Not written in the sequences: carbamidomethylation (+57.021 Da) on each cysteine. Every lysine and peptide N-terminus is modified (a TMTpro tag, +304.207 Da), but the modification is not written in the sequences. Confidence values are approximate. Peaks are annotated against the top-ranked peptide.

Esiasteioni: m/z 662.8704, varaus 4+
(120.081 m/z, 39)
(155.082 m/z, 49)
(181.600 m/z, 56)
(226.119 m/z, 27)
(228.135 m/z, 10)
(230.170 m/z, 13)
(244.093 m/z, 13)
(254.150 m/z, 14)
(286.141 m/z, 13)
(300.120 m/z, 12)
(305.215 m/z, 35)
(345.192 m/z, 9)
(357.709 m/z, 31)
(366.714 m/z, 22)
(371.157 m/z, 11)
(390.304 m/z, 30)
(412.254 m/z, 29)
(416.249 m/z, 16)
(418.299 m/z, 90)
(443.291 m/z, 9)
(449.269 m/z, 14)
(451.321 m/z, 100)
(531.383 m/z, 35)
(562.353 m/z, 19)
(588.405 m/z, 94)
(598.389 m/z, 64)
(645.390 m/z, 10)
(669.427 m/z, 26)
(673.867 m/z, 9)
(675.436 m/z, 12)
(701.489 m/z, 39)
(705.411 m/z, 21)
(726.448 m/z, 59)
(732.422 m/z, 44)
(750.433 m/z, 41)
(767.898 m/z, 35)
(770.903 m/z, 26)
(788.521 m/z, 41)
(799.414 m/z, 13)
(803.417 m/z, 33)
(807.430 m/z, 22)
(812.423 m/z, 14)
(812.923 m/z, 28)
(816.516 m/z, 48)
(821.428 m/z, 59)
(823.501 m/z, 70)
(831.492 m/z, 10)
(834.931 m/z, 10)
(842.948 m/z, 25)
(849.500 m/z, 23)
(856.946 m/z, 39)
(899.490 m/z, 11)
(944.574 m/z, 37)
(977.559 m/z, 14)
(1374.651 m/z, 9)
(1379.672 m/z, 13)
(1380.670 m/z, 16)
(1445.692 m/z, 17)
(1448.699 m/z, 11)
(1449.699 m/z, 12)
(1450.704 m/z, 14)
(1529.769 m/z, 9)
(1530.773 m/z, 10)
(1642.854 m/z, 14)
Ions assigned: [(451.321, "y1 +K"), (598.389, "y2 +F"), (669.427, "y3 +A"), (726.448, "y4 +G"), (823.501, "y5 +P"), (412.254, "y5^2"), (673.867, "y10^2"), (767.898, "y12^2 +GM"), (803.417, "y13^2 +A"), (418.299, "b1 +I"), (531.383, "b2 +I"), (588.405, "b3 +G"), (701.489, "b4 +L"), (816.516, "b5 +D"), (944.574, "b6 +Q"), (390.304, "a1"), (788.521, "a5"), (155.082, "PG internal"), (226.119, "PGA internal"), (228.135, "QV internal"), (244.093, "DQ internal"), (286.141, "GLD internal"), (120.081, "imm F"), (305.215, "whole tag")]
Likeliest peptide: IIGLDQVAGMSETALPGAFK with a sodium ion in place of a proton (+21.982 Da) (unlocalised) [high, 90%]
Measured neutral mass: 2647.452 Da

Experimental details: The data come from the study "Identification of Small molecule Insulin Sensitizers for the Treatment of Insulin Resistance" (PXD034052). The sample derives from Mus musculus. Reduction, alkylation, SP3 cleanup, trypsin/Lys-C digestion, TMTpro-16plex labelling, pooling, basic pH reverse-phase fractionation (24 fractions, 12 analysed), stage-tip desalting, LC-MS/MS on Orbitrap Eclipse. Conditions of this sample: multiplex: pooled TMTpro-16plex channels of mixed experimental conditions. Proteolytic enzyme: trypsin. Fragmentation by HCD; spectra measured on Orbitrap Eclipse.